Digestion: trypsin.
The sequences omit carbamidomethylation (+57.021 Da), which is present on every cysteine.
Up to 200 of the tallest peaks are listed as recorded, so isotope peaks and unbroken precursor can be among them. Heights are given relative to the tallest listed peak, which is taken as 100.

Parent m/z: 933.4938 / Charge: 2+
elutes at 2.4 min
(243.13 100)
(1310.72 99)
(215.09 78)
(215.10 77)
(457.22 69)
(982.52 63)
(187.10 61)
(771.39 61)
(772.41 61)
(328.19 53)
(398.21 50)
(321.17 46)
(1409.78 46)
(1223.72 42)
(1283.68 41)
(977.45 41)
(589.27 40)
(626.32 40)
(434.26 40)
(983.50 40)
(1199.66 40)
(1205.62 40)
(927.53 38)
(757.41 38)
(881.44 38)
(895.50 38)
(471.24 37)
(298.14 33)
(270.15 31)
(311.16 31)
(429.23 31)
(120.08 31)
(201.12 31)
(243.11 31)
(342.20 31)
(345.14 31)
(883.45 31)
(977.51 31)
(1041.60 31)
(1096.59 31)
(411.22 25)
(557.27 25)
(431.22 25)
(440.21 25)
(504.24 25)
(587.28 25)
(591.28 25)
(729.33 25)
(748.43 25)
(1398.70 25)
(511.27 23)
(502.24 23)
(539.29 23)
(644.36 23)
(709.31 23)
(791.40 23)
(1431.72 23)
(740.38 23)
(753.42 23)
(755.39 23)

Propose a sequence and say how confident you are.
DVLEVSQLSFNSILSSK (firm)

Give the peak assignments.
120.08 = immonium F | 215.10 = b2 | 328.19 = b3 | 342.20 = internal VLE | 434.26 = y4 | 457.22 = b4 | 539.29 = y10-H2O 2+ | 748.43 = y7 | 771.39 = b7 | 895.50 = y8 | 982.52 = y9 | 1310.72 = y12 | 1409.78 = y13

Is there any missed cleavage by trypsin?
Zero.

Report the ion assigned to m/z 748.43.
The peak at m/z 748.43 belongs to y7, i.e. the last 7 residues (NSILSSK), charge 1+.

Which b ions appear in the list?
b2, b3, b4 and b7.